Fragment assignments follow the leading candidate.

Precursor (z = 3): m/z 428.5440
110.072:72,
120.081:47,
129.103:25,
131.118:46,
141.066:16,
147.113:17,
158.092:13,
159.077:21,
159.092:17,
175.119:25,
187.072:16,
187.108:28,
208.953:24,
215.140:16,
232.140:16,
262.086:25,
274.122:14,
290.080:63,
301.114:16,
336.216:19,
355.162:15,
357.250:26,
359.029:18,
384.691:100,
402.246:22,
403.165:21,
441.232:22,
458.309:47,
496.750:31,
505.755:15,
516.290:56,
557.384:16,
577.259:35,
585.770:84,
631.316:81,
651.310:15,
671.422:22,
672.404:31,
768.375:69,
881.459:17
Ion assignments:
- y1, 175.119
- y2, 232.140
- y4, 402.246
- y5, 516.290
- y6, 631.316
- y7, 768.375
- y7++, 384.691
- y8, 881.459
- y8++, 441.232
- y9++, 505.755
- y10++, 585.770
- b2, 274.122
- b3, 403.165
- y1-NH3, 158.092
- y9-H2O++, 496.750
- y10-NH3++, 577.259
- internal-C[Carbamidomethyl]E-CO, 262.086
- internal-C[Carbamidomethyl]E, 290.080
- Imm-H, 110.072
Proposed sequence: LC[Carbamidomethyl]EIHDNGIGR - confident
Theoretical neutral mass: 1282.6088 Da
Share of listed intensity explained: 61%
Bond coverage: 9 of 10
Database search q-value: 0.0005
Observed mass: 1282.610 Da

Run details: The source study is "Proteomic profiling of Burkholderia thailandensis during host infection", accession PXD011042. Species in the dataset: Homo sapiens and Burkholderia thailandensis. Recorded for this sample: extract: total lysate (input); fraction: gel band 9. The proteins underwent trypsin digestion. Spectrometer: Q Exactive.